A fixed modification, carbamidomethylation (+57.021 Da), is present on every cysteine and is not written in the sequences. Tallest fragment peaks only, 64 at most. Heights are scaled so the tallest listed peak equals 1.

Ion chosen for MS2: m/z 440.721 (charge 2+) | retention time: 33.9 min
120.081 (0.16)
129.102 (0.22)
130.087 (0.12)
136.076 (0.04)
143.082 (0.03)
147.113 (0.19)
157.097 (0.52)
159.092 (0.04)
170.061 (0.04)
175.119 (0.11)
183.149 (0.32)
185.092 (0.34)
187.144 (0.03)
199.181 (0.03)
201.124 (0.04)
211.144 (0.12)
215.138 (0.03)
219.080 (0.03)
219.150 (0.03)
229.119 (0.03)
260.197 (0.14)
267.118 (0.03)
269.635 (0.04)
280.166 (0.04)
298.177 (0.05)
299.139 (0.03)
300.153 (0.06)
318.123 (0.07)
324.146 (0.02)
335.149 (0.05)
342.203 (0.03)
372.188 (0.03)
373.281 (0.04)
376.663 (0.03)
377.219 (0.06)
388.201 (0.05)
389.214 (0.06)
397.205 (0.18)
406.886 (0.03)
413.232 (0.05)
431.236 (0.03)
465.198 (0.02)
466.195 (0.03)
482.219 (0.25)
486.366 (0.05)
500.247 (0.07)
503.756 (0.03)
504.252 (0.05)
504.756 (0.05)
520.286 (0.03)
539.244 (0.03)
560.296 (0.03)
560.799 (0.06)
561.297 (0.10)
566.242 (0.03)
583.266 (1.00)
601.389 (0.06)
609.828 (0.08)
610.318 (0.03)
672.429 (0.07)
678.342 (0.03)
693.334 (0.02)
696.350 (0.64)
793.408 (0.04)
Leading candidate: SPITFCR
Est. probability: 99%
Share of listed intensity explained: 63%
Backbone bonds with an ion: 6 of 6
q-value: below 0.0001
Source protein: Coagulation factor IX (f9a, A0A8P4GQN2)
Protein's organism: Dicentrarchus labrax
Residues whose order the peaks leave open: none
Assignments:
mz,ion
120.081,immonium F
157.097,a2
175.119,y1
183.149,int(PI-CO)
185.092,b2
187.144,int(IT-CO)
211.144,int(PI)
215.138,int(IT)
280.166,b3-H2O
298.177,b3
318.123,y2-NH3
335.149,y2
388.201,y6-H2O^2
397.205,y6^2
482.219,y3
566.242,y4-NH3
583.266,y4
678.342,y5-H2O
696.350,y5
793.408,y6
Probable co-eluting peptide: KDQQM[+15.9949]ADLILK (3+, m/z 440.24): y1 147.113, y2 260.197, b3 372.188, y3 373.281, y4 486.366, b4 500.247, y5 601.389, y6 672.429

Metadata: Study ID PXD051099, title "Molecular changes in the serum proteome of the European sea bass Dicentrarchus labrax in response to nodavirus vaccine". Material from Dicentrarchus labrax was analysed. Sample details: material: blood serum. Proteins were proteolysed with trypsin. For these measurements the instrument was Orbitrap Exploris 480.